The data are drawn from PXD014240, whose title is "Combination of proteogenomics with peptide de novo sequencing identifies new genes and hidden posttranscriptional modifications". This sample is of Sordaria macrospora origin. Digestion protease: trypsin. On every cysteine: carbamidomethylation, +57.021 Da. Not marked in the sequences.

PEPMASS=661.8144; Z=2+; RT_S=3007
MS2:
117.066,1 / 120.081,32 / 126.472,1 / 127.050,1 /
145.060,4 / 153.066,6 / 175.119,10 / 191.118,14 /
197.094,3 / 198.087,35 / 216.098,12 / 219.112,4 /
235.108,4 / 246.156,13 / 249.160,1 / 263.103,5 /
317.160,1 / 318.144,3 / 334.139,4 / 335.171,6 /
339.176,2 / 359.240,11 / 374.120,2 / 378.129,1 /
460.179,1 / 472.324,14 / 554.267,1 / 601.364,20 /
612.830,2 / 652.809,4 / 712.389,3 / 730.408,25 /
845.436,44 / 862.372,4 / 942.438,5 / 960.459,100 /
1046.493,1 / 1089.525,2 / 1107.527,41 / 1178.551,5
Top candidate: GSAFDDEELLAR (prob. 99%)
Modifications: none | Elemental formula: C56H87N15O22 | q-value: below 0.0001 | From protein: Uncharacterized protein (SMACR_05741, A0A8S8ZQ24) | Protein positions: 51-62 | Taxon: Sordaria macrospora | Observed mass: 1321.614 Da | Order taken from the database: G1-S2
Peak annotations:
117.066: a2+
120.081: imm(F)
127.050: b2-H2O+
145.060: b2+
175.119: y1+
191.118: AF-CO internal
198.087: b3-H2O+
216.098: b3+
219.112: AF internal
235.108: FD-CO internal
246.156: y2+
263.103: FD internal
334.139: AFD internal
359.240: y3+
374.120: DEE internal
378.129: FDD internal
460.179: b5-H2O+
472.324: y4+
554.267: y9++
601.364: y5+
652.809: parent-H2O++
712.389: y6-H2O+
730.408: y6+
845.436: y7+
960.459: y8+
1089.525: y9-H2O+
1107.527: y9+